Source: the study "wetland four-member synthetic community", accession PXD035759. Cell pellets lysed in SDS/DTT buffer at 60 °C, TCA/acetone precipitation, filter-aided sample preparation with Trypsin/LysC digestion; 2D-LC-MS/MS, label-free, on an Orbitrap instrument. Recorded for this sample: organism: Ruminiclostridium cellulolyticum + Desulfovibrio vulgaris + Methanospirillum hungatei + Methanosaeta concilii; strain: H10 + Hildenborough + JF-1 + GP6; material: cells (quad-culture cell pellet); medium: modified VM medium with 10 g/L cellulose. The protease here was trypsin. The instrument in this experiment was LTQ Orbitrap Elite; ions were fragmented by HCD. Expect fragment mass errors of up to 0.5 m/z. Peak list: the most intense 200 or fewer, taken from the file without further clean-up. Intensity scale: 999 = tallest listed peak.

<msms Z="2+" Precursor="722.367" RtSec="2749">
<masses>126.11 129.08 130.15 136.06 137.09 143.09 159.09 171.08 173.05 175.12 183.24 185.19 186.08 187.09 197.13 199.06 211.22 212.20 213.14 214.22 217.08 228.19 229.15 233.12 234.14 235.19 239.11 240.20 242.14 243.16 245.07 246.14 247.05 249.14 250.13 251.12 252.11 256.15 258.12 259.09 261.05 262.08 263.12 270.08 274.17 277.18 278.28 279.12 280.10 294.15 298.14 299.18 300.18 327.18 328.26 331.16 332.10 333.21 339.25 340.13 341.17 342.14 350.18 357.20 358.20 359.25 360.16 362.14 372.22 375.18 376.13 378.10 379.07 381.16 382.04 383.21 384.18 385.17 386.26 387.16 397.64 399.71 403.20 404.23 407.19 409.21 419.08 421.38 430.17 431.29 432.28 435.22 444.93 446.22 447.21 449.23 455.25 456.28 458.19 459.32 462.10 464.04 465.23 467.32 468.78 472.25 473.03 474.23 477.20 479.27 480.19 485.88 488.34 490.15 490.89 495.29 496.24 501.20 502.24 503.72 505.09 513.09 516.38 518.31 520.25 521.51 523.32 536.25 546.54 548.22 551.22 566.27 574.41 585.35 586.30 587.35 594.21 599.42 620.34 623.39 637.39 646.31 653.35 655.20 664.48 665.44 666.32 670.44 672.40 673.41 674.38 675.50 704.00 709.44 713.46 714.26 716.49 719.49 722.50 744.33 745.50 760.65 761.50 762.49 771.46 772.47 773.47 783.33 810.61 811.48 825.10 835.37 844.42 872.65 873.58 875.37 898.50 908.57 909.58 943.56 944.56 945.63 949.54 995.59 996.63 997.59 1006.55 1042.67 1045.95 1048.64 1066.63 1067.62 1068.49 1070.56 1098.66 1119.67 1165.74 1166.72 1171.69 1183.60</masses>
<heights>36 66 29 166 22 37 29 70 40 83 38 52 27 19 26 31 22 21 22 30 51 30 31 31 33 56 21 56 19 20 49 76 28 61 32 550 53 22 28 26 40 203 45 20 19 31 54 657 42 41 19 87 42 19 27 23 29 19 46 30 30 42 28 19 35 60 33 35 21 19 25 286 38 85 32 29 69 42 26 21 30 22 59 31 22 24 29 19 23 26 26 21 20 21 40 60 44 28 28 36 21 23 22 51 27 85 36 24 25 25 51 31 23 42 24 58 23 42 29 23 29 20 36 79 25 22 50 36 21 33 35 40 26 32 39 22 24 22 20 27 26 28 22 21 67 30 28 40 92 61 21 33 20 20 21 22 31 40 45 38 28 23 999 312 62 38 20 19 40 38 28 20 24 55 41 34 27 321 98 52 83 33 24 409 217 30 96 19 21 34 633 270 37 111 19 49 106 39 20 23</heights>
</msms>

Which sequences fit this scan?
DYVASFPYAAIAR
Confidence: 99%

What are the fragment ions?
[(175.12, "y1"), (246.14, "y2"), (359.25, "y3"), (761.50, "y7"), (381.16, "y7^2"), (908.57, "y8"), (995.59, "y9"), (1066.63, "y10"), (1165.74, "y11"), (279.12, "b2"), (378.10, "b3"), (449.23, "b4"), (536.25, "b5"), (943.56, "b8"), (1048.64, "y10-18"), (262.08, "b2-17"), (431.29, "b4-18"), (518.31, "b5-18"), (251.12, "a2"), (350.18, "a3"), (136.06, "imm Y"), (379.07, "b3 isotope"), (762.49, "y7 isotope"), (909.58, "y8 isotope"), (996.63, "y9 isotope"), (1067.62, "y10 isotope"), (1166.72, "y11 isotope")]

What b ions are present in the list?
b2, b3, b4, b5 and b8.

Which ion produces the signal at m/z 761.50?
The peak at m/z 761.50 is y7: the last 7 residues (PYAAIAR), charge 1+.

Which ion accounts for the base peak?
What appears at m/z 761.50 is y7, namely the last 7 residues (PYAAIAR), charge 1+.